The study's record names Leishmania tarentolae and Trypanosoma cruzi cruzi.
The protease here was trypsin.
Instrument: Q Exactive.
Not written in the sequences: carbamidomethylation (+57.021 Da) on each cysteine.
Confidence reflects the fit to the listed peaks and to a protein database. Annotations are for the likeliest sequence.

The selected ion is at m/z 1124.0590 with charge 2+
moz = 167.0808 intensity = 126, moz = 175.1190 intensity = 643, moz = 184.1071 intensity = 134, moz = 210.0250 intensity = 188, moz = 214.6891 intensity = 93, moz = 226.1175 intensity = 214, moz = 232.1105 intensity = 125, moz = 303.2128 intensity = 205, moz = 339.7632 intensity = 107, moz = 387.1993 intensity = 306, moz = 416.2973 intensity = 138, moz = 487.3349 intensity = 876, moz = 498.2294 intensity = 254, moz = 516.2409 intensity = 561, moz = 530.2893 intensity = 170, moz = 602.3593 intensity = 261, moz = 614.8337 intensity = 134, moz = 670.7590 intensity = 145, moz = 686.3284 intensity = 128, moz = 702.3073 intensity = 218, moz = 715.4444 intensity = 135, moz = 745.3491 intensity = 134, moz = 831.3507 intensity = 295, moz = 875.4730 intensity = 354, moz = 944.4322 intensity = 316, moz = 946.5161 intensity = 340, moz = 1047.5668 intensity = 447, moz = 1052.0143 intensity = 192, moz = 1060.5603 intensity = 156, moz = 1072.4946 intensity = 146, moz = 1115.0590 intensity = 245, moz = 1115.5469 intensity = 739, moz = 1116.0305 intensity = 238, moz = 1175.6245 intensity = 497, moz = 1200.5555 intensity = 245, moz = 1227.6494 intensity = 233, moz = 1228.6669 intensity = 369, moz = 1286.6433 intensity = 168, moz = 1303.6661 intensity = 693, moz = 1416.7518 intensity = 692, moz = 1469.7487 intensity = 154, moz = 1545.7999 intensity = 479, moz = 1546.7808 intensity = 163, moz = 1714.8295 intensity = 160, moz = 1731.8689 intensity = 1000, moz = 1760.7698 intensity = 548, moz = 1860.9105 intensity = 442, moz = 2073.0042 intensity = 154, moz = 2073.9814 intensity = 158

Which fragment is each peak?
{"175.1190": "y1 +R", "303.2128": "y2 +K", "416.2973": "y3 +L", "487.3349": "y4 +A", "602.3593": "y5 +D", "715.4444": "y6 +L", "875.4730": "y7 +C", "946.5161": "y8 +A", "1047.5668": "y9 +T", "1175.6245": "y10 +Q", "1303.6661": "y11 +Q", "1416.7518": "y12 +L", "1545.7999": "y13 +E", "1731.8689": "y15 +GE", "1860.9105": "y16 +E", "1052.0143": "y18++ +NK", "387.1993": "b4", "516.2409": "b5 +E", "702.3073": "b7 +GE", "831.3507": "b8 +E", "944.4322": "b9 +L", "1072.4946": "b10 +Q", "1200.5555": "b11 +Q", "1760.7698": "b16", "2073.0042": "b19 +ALK", "1286.6433": "y11-NH3", "1714.8295": "y15-NH3", "498.2294": "b5-H2O", "1115.0590": "precursor-H2O++", "1115.5469": "precursor-NH3++"}

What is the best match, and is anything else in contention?
SGNKEGEELQQTACLDALKR
Confidence: 0.99